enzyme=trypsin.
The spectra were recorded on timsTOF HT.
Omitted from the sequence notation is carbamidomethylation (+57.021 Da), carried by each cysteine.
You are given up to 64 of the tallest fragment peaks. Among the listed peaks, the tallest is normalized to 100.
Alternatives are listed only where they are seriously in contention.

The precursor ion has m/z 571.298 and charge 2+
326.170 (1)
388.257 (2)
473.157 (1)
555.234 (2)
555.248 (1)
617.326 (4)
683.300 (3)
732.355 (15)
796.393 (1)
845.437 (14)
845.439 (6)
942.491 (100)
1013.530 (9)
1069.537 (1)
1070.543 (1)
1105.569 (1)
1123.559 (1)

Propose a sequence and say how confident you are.
1) AGAPLDNDQIK, 0.99

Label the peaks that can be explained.
326.170 int(PLD), 388.257 y3, 617.326 y5, 683.300 int(PLDNDQ), 732.355 y6, 845.437 y7, 942.491 y8, 1013.530 y9, 1070.543 y10

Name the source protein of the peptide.
Uncharacterized protein (A0A6M4B9K2, Pseudomonas phage), residues 206 to 216.